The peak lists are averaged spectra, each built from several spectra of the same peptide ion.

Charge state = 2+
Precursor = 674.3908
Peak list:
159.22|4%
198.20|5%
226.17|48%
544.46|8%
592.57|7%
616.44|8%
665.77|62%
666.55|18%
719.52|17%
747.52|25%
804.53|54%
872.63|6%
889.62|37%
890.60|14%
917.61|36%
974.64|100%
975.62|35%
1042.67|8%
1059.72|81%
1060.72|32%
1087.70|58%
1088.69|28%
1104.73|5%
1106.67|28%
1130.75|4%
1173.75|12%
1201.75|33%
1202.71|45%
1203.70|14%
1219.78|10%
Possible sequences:
1. RYNLSLGLGLNK (99%)
Modified residues: none; Chemical formula: C60H102N18O17; Theoretical neutral mass: 1346.7670 Da; Explained intensity: 58%; Protein's organism: Zea mays; Order taken from the database: R1-L6
Peak assignments:
544.46,y5
747.52,b6
804.53,b7
917.61,b8
974.64,b9
1087.70,b10
1201.75,b11
616.44,b5-H2O
592.57,b11-H2O 2+
719.52,a6
1173.75,y11-H2O or a11
665.77,precursor-H2O 2+
975.62,b9 isotope
1088.69,b10 isotope

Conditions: Taxonomy: Zea mays. Fragmentation method: HCD. Fragment tolerance: 0.5 m/z.